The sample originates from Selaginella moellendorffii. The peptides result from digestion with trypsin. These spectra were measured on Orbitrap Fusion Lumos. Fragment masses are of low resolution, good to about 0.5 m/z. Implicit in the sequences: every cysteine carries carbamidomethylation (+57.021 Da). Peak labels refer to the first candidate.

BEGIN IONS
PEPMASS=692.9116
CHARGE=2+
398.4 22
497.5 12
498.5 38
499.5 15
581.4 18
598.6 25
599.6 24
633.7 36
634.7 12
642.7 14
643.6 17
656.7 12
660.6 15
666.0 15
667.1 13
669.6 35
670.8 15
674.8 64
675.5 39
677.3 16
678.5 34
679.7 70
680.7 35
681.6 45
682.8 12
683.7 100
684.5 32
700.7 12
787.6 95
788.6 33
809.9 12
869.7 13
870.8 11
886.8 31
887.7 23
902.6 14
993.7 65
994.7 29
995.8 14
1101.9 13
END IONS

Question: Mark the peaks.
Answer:
  787.6 y7
  498.5 y4
  788.6 y7 isotope
  886.8 y8
  598.6 b6
  599.6 y5
  499.5 b5
  1101.9 y10
  869.7 b9-H2O or y8-NH3
  700.7 y6

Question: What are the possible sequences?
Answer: {"LGLSQVSTTPLLR": 0.99}

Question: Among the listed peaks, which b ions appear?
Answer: b5 and b6.

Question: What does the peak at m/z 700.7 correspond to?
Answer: The signal at m/z 700.7 is annotated y6: the last 6 residues (TTPLLR), charge 1+.

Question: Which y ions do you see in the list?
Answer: y4, y5, y6, y7, y8 and y10.

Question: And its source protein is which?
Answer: Phosphoglycerate mutase-like protein (SELMODRAFT_123694, D8SS44), residues 73 to 85 (not unique: other genes encoding it, 1).